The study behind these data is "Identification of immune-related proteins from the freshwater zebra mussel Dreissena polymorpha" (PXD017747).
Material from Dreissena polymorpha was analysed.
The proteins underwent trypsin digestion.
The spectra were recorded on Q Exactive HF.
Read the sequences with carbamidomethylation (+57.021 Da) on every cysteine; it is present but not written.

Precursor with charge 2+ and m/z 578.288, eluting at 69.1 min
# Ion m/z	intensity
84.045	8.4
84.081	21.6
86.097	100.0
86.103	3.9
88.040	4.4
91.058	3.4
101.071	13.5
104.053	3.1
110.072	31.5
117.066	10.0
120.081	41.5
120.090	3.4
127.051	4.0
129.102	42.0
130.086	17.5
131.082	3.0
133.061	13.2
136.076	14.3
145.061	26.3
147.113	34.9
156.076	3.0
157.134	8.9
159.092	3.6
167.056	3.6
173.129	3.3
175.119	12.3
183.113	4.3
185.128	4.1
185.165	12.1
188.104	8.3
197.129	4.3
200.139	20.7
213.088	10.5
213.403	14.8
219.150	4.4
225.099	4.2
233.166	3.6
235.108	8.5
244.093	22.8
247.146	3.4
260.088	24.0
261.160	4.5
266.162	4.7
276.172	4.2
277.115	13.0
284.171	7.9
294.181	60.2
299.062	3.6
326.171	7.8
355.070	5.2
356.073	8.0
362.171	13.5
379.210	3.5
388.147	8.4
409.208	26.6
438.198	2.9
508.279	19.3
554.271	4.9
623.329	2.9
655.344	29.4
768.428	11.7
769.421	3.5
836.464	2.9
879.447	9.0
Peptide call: SGDQLFVDFK
ID confidence: 0.99
PTMs: none; Calculated monoisotopic mass: 1154.5608 Da; Explained intensity: 67%; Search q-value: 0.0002; Protein match: Ankyrin (DPMN_032705, A0A9D4RI74); Organism: Dreissena polymorpha; Measured neutral mass: 1154.561 Da; Residues whose order the peaks leave open: S1-G2
Assignments:
- 86.10: L/I immonium
- 294.18: y2
- 129.10: y1-H2O
- 120.08: F immonium
- 147.11: y1
- 655.34: y5
- 409.21: y3
- 145.06: b2
- 260.09: b3
- 244.09: int(DQ)
- 84.08: K-NH3 immonium
- 508.28: y4
- 130.09: y1-NH3
- 362.17: int(FVD)
- 101.07: Q immonium
- 768.43: y6
- 117.07: a2
- 84.05: Q-NH3 immonium
- 388.15: b4
- 261.16: int(LF)
- 219.15: int(FV-CO)
- 88.04: D immonium
- 276.17: y2-H2O
- 127.05: b2-H2O
- 233.17: int(LF-CO)
- 247.15: int(FV)